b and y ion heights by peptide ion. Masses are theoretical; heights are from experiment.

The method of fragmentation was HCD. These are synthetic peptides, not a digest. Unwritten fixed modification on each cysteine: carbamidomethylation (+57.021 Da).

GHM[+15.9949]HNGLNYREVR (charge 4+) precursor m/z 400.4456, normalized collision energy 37
175.119 / 1000 "y1"
195.088 / 397 "b2"
274.187 / 655 "y2"
342.123 / 88 "b3"
361.701 / 144 "y5++"
403.230 / 220 "y3"
418.722 / 491 "y6++"
419.886 / 149 "y10+++"
475.264 / 152 "y7++"
503.775 / 558 "y8++"
560.797 / 432 "y9++"

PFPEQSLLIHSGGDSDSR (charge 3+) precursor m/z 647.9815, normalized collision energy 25
175.119 / 25 "y1"
245.128 / 270 "b2"
262.151 / 136 "y2"
459.189 / 57 "y9++"
464.210 / 25 "y4"
572.273 / 28 "y11++"
625.332 / 42 "b11++"
672.331 / 28 "y13++"
686.314 / 18 "b6"
693.280 / 27 "y7"
736.360 / 85 "y14++"
780.312 / 86 "y8"
800.882 / 49 "y15++"
840.897 / 84 "b16++"
849.408 / 1000 "y16++"
917.371 / 50 "y9"
922.942 / 46 "y17++"

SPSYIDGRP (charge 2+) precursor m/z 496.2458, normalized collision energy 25
116.071 / 246 "y1"
185.092 / 635 "b2"
272.124 / 375 "b3"
444.220 / 658 "y4"
452.730 / 803 "y8++"
557.304 / 978 "y5"
807.400 / 1000 "y7"